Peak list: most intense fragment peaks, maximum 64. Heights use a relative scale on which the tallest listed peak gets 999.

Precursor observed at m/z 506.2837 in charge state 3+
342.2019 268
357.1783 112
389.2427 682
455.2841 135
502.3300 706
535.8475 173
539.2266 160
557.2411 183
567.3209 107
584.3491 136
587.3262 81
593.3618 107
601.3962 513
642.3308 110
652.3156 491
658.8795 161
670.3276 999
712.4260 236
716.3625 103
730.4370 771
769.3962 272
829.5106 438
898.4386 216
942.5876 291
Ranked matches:
1. EAMDKLVEVLLEK (confidence 99%)
Formula: C67H117N15O22S
Theoretical neutral mass: 1515.8218 Da
Error: +4.9 ppm
Bond coverage: 9 of 12
Measured neutral mass: 1515.829 Da
Residues the ladder does not order: E1-A2, L11-K13
Matched peaks: 342.2019 (int LVE) | 389.2427 (y3) | 502.3300 (y4) | 535.8475 (y9^2) | 557.2411 (b5-H2O) | 584.3491 (y10-H2O^2) | 593.3618 (y10^2) | 601.3962 (y5) | 658.8795 (y11^2) | 670.3276 (b6-H2O) | 712.4260 (y6-H2O) | 730.4370 (y6) | 769.3962 (b7-H2O) | 829.5106 (y7) | 898.4386 (b8-H2O) | 942.5876 (y8)

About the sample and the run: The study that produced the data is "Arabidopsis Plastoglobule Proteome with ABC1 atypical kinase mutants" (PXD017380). Sample origin: Arabidopsis thaliana. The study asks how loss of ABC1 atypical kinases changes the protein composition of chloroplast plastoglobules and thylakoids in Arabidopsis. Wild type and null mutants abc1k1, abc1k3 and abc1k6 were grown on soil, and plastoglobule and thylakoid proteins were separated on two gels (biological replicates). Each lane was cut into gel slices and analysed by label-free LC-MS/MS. Sample details: strain: Col-0; time: 2.5 weeks growth; medium: soil, 16 hour photoperiod. The proteins underwent trypsin digestion. For these measurements the instrument was Q Exactive.